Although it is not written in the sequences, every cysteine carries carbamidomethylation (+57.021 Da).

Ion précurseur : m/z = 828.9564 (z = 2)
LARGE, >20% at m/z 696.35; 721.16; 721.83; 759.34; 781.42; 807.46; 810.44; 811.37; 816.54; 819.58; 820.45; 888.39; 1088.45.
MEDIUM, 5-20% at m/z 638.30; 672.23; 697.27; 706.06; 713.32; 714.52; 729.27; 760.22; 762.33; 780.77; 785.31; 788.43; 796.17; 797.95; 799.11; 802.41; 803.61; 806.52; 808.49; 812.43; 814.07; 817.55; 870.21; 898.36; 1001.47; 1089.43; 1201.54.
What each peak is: {"759.34": "y6", "888.39": "y7", "1001.47": "y8", "1088.45": "y9", "1201.54": "y10", "898.36": "b8", "638.30": "b6-H2O", "819.58": "prec-H2O^2+", "760.22": "y6 M+1", "1089.43": "y9 M+1"}
Peptide: VEQVLSLEPQHELK[Label:13C(6)15N(2)]
Estimated probability: 0.90
Close rivals: none in contention
Intensity explained: 27% | Bonds covered: 5 of 13 | Species: Homo sapiens | Neutral mass: 1655.898 Da | Order taken from the database: V1-V4, P9-K14

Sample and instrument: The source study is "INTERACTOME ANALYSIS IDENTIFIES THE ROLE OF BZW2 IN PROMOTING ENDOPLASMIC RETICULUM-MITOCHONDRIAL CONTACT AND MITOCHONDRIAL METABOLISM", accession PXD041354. Sample: Homo sapiens. The proteins had been digested by trypsin. For these measurements the instrument was Orbitrap Fusion and fragmentation was done by CID. Expect fragment mass errors of up to 0.5 m/z.